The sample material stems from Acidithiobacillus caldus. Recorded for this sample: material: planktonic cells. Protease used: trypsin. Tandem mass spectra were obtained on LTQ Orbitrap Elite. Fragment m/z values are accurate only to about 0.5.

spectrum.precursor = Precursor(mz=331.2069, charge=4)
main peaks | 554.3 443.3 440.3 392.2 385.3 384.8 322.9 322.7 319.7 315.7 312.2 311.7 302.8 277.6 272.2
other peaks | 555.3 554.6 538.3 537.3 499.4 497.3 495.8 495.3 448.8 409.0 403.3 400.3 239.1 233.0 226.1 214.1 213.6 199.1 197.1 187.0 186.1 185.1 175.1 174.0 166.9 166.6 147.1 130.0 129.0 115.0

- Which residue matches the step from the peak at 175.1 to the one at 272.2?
  Peak-to-peak difference 97.1; matches proline (P), residue mass 97.1.

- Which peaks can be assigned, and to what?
  y1 +R	175.1
y2 +P	272.2
y3 +K	400.3
y6++ +LVR	384.8
y7++ +Q	448.8
y10+++ +TLN	409.0
b3 +PTL	312.2
b5 +NQ	554.3
b5++	277.6
b5-NH3	537.3
b5-NH3 isotope	538.3

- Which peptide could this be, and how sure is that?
  PTLNQLVRKPR, probability 99%

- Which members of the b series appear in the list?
  b3 and b5.

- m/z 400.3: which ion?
  The peak at m/z 400.3 is the ion y3, which here means the last 3 residues (KPR), charge 1+.

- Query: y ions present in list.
  y1, y2, y3, y6, y7 and y10.

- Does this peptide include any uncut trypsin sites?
  After R8; 1 in total.